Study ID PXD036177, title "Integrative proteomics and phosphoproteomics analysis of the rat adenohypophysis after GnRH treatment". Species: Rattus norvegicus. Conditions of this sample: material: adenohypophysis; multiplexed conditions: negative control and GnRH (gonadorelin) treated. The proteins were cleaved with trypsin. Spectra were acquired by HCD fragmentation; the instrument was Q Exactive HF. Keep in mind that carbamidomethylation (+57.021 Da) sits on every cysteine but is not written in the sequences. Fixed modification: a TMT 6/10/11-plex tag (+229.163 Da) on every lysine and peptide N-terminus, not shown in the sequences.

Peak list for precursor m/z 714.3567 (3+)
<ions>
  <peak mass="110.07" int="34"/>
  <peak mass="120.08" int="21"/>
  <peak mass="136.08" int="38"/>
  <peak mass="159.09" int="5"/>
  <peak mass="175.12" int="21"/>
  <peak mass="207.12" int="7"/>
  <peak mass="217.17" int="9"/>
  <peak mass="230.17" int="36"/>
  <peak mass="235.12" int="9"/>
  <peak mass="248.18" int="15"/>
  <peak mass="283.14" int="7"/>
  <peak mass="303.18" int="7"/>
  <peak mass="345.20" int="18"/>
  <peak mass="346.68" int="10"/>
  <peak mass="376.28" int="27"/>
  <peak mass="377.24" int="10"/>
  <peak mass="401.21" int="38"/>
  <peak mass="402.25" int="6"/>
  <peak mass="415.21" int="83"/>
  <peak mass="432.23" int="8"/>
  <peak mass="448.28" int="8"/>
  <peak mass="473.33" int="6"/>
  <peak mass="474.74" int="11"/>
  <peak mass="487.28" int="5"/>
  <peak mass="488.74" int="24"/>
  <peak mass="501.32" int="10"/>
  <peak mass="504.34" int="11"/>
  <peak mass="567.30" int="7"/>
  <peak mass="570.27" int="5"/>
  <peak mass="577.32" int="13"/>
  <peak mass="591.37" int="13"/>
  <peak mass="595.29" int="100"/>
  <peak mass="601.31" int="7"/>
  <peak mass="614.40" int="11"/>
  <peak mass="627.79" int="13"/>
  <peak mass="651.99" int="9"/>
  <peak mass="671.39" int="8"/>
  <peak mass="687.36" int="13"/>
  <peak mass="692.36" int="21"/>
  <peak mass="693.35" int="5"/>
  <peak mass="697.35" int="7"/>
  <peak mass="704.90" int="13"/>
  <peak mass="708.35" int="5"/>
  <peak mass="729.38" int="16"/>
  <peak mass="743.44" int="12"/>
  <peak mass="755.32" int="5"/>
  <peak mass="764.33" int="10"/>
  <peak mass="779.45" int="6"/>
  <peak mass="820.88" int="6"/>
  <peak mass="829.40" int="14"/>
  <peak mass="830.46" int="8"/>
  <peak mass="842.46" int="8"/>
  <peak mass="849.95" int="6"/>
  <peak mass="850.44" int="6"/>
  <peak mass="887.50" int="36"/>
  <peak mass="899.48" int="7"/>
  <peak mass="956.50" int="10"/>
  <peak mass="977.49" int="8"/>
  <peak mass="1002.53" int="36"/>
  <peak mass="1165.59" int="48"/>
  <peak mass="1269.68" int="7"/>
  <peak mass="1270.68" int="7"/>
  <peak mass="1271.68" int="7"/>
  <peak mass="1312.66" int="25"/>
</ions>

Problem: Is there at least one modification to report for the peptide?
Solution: Yes, namely deamidation on N1.

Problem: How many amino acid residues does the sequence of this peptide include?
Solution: Its length is 17 residues.

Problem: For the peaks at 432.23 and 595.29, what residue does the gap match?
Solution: Delta = 163.06; match: tyrosine (Y) (residue mass 163.06).

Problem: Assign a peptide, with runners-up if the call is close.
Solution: N[Deamidated]SYPHFYDGSEIVVAGR
Chance of being right: 99%
Other contenders: n/a

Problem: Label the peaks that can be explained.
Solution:
mz,ion
175.12,y1+
303.18,y3+
402.25,y4+
501.32,y5+
614.40,y6+
743.44,y7+
887.50,y9+
1002.53,y10+
1165.59,y11+
1312.66,y12+
345.20,b1+
432.23,b2+
595.29,b3+
829.40,b5+
415.21,b5++
488.74,b6++
570.27,b7++
627.79,b8++
764.33,b11++
820.88,b12++
755.32,b11-H2O++
567.30,a3+
708.35,p-H2O+++
207.12,internal PH-CO
235.12,internal PH
110.07,imm. H
120.08,imm. F
136.08,imm. Y
230.17,tag ion